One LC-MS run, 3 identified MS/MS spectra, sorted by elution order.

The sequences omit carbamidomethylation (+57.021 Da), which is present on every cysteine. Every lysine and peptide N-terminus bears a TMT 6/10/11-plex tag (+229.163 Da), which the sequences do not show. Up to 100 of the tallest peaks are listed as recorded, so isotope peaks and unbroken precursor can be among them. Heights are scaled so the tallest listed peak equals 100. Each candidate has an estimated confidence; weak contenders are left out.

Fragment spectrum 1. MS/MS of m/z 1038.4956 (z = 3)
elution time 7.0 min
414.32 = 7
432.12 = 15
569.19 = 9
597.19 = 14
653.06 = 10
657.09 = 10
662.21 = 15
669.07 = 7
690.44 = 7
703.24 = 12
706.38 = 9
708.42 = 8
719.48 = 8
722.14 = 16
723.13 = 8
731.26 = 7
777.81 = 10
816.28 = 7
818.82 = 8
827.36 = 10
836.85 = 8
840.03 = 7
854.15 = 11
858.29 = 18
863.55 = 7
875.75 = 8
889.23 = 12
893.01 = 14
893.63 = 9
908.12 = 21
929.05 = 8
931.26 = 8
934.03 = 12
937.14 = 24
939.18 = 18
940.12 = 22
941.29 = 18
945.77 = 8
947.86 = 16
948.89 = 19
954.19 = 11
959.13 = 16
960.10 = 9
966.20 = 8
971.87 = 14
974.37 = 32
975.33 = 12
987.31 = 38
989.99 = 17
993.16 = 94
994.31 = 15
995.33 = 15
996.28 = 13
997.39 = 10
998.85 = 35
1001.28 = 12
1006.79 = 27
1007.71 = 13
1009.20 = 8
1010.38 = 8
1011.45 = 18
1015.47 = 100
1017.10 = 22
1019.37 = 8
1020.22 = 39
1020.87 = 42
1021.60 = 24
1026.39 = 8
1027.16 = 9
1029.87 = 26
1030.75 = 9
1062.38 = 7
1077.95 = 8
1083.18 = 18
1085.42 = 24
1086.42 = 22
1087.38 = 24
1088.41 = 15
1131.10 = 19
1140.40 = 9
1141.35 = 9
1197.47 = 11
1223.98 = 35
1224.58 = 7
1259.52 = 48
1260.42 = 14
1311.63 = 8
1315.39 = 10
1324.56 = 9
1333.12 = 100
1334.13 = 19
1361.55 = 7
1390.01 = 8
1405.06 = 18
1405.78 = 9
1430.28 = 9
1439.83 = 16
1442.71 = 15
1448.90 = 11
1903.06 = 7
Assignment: GGSSSGGGYGSGGGGSSSVKGSSGEAFGSSVT
Probability correct: 0.99
Annotated peaks: 1333.12 b27++, 1015.47 b20++, 1259.52 b26++, 987.31 y20++, 1223.98 b25++, 1085.42 y12, 1087.38 b22++, 1405.06 b29++ or y31-H2O++, 858.29 y16++, 722.14 y13++, 959.13 y19++, 1442.71 y13, 432.12 y5-H2O, 662.21 b6, 597.19 y6, 1197.47 b13, 854.15 y9, 777.81 b18-H2O++, 827.36 b19-H2O++, 1140.40 b12, 719.48 b7, 836.85 b19++, 1311.63 b15, 1361.55 b28++

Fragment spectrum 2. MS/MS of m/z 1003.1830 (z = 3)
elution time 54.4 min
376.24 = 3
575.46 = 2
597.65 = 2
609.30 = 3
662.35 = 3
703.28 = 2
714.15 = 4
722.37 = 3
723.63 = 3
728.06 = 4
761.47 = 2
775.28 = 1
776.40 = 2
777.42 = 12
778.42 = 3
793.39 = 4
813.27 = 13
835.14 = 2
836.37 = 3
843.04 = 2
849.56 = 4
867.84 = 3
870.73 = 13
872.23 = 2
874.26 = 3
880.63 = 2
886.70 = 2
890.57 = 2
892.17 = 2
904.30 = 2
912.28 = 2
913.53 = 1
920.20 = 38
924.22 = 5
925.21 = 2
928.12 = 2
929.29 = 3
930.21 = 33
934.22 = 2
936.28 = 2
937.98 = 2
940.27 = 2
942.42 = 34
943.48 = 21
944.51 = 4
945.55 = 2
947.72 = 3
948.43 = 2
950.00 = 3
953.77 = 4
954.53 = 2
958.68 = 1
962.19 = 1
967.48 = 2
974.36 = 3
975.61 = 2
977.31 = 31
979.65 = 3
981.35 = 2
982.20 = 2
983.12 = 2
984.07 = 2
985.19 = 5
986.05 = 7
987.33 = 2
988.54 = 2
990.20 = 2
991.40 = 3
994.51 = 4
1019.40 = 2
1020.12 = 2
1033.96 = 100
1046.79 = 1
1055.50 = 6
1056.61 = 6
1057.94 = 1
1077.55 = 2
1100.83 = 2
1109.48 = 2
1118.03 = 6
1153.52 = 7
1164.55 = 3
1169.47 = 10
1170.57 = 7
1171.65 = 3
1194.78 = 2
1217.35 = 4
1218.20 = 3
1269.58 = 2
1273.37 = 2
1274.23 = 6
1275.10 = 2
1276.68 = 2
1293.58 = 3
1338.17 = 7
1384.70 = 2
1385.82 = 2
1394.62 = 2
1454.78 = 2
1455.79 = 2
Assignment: LQVEHPCTEMVADVNLPAAQLQIAM
Probability correct: 0.99
Annotated peaks: 1033.96 b16++, 920.20 b14++, 942.42 y9, 977.31 b15++, 943.48 y9 13C, 870.73 b13++, 813.27 b12++, 777.42 b11++, 1169.47 y11, 1170.57 y11 13C, 1055.50 y10, 836.37 b5

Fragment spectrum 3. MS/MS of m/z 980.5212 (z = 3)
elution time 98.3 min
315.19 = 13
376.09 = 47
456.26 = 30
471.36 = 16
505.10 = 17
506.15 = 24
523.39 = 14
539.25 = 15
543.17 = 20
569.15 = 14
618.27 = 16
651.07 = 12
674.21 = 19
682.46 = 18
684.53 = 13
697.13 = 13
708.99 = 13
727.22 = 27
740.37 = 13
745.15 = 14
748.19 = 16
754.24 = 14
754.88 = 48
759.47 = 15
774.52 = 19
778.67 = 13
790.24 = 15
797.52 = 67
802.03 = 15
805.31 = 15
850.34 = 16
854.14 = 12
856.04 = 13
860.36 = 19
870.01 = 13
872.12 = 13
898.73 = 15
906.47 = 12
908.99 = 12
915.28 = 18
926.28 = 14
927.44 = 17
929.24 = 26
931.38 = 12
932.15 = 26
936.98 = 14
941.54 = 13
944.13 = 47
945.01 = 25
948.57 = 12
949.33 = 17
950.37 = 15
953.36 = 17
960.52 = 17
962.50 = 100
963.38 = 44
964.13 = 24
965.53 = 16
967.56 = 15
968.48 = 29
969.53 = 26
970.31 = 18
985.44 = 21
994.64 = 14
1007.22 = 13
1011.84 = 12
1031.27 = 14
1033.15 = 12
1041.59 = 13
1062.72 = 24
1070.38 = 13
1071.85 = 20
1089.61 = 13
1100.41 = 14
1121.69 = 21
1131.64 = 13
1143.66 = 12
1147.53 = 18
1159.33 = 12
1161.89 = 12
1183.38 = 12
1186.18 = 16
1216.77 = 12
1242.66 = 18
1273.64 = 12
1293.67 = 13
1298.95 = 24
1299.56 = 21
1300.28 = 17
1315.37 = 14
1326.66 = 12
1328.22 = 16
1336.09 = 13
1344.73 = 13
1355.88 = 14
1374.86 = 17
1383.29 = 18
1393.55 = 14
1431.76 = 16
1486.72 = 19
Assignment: ILILDEATAAMDTETDLLIQETIR and a sodium ion in place of a proton (+21.982 Da), position not fixed by the fragments
Probability correct: 0.90
Annotated peaks: 797.52 b5, 754.88 b12++, 456.26 b2, 985.44 y8, 682.46 b4, 1147.53 b19++, 1242.66 y22++, 1383.29 b23++, 1186.18 y21++, 1431.76 y12, 850.34 y14++, 967.56 y8-H2O, 759.47 y6, 805.31 b13++, 1100.41 y9, 315.19 a1, 870.01 b14++, 1326.66 b22++

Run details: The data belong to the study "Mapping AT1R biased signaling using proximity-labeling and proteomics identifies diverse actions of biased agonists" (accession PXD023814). The sample analysed here came from Homo sapiens. Experimental condition: material: cells (streptavidin-enriched proximity-labeled proteins); genotype: doxycycline-inducible AT1R-APEX overexpression; extract: biotin-streptavidin enrichment; method: TMT multiplexed labeling, Orbitrap. Proteolytic enzyme: trypsin. Ions fragmented via CID. Fragment masses are of low resolution, good to about 0.5 m/z.